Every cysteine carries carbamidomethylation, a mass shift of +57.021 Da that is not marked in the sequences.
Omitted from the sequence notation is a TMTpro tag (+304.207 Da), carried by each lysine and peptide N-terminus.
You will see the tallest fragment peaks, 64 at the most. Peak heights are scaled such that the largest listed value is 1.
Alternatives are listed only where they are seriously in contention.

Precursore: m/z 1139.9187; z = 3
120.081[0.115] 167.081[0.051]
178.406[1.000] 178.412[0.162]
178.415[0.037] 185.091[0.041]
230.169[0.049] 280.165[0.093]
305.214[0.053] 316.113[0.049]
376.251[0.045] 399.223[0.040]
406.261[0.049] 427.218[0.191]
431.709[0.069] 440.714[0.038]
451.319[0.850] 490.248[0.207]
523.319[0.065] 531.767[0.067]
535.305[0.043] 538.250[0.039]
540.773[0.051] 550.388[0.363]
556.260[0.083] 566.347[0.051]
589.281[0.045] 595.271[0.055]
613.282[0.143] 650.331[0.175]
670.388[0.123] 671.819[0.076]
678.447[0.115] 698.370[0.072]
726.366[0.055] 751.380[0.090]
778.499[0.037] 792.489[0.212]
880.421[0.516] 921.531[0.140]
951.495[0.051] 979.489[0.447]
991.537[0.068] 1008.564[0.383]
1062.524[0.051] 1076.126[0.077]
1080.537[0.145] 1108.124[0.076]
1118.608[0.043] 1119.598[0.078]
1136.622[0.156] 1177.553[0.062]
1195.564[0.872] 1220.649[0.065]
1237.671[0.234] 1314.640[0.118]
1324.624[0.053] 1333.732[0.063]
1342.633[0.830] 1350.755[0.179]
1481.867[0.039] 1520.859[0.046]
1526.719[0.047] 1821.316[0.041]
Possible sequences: {"TEDTEVTDFPSLEEGILTQSENQVK": "very strong, 99%"}
Elemental formula: C135[13C]14H239N31[15N]4O55 | Calculated monoisotopic mass: 3416.7332 Da | Precursor mass error: +0.3 ppm | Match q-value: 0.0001
Ions assigned:
y(1) 451.319
y(2) 550.388
y(3) 678.447
y(4) 792.489
y(5) 921.531
y(6) 1008.564
y(7) 1136.622
y(8) 1237.671
y(9) 1350.755
y(11) 1520.859
b(1) 406.261
b(2) 535.305
b(3) 650.331
b(4) 751.380
b(5) 880.421
b(6) 979.489
b(7) 1080.537
b(8) 1195.564
b(9) 1342.633
b(11) 1526.719
y(6)-17 991.537
y(7)-18 1118.608
y(7)-17 1119.598
y(8)-17 1220.649
y(9)-17 1333.732
b(7)-18 1062.524
b(8)-18 1177.553
b(9)-18 1324.624
a(6) 951.495
a(9) 1314.640
int PS-18 167.081
int PS 185.091
int EEG 316.113
int PSLE 427.218
int PSLEE 556.260
int PSLEEG 613.282
F immonium 120.081
cleaved tag 305.214

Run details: The analysed material came from Homo sapiens. The protease used was trypsin. Measured on Orbitrap Fusion Lumos (HCD).